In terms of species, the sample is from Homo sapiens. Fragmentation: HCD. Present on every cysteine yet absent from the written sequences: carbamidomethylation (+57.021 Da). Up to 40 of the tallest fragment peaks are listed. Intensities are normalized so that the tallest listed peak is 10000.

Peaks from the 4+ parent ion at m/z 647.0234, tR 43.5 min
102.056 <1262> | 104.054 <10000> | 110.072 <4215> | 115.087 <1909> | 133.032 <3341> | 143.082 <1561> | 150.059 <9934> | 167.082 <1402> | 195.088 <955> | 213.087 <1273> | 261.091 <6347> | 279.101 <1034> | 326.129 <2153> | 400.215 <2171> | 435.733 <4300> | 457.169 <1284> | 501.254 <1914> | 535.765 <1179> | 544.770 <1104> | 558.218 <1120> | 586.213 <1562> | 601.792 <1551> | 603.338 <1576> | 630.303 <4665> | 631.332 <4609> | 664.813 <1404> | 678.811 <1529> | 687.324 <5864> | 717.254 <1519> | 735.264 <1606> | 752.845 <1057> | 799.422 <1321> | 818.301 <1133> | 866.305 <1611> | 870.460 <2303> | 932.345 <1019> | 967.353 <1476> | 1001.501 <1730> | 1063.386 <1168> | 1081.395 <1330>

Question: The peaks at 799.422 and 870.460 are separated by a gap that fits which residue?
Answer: Measured gap 71.038 versus residue mass 71.037: a match to alanine (A).

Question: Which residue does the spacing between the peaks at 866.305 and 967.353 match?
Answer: Peak-to-peak difference 101.048; matches threonine (T), residue mass 101.048.

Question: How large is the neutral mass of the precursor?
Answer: In daltons, 2584.064, from (m/z − 1.00728) × 4.

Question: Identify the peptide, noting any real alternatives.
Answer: AALTHHPAAMSNGNMNTMGHMMEM, 0.99

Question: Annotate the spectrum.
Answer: immonium E at 102.06 | immonium M at 104.05 | immonium H at 110.07 | a(2) at 115.09 | b(2) at 143.08 | y(1) at 150.06 | internal-GH at 195.09 | y(2)-H2O at 261.09 | y(2) at 279.10 | internal-MGH at 326.13 | b(8)^2+ at 400.22 | b(9)^2+ at 435.73 | internal-MGHM at 457.17 | b(10)^2+ at 501.25 | b(11)-H2O^2+ at 535.77 | b(11)^2+ at 544.77 | b(12)^2+ at 601.79 | a(6) at 603.34 | b(13)^2+ at 630.30 | b(6) at 631.33 | b(14)-NH3^2+ at 678.81 | b(14)^2+ at 687.32 | y(6)-H2O at 717.25 | y(6) at 735.26 | b(15)^2+ at 752.85 | b(8) at 799.42 | y(7) at 866.31 | b(9) at 870.46 | y(8) at 967.35 | b(10) at 1001.50 | y(9)-H2O at 1063.39 | y(9) at 1081.40

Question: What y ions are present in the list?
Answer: y1, y2, y6, y7, y8 and y9.

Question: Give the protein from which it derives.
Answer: Cyclic AMP-responsive element-binding protein 5 (CREB5, Q02930), residues 238 to 261.